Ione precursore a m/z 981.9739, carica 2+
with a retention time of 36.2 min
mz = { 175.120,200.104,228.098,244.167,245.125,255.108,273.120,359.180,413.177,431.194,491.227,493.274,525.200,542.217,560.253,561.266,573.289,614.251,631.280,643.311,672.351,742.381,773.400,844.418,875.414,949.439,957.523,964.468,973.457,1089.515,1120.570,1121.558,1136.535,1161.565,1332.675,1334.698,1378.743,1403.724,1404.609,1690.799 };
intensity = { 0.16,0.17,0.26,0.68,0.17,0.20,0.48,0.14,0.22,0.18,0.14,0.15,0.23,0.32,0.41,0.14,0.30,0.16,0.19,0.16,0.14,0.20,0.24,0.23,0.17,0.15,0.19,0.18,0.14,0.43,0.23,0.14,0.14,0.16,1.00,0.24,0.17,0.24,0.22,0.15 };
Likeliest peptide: (cam)-NTGTEAPDYLATVDVDPK (0.60) / none of these (0.40)
Measured neutral mass: 1961.933 Da
Peak assignments: y12 at 1332.675, y2 at 244.167, b2 at 273.120, b5-H2O at 542.217, y5 at 573.289, y13 at 1403.724, y7 at 773.400, y10 at 1120.570, b4-H2O at 413.177, b2-H2O at 255.108, y9 at 957.523, b6 at 631.280, b4 at 431.194, a2 at 245.125, b6-NH3 at 614.251, y16 at 1690.799, precursor-NH3^2 at 973.457, y6 at 672.351

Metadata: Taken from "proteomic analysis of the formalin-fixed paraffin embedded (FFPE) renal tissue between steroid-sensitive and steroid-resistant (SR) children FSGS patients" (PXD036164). Origin (species): Homo sapiens. Sample conditions: material: kidney biopsy, formalin-fixed paraffin-embedded; clinical group: focal segmental glomerulosclerosis (children). Protease: trypsin. MS/MS on Q Exactive HF, fragmentation by HCD.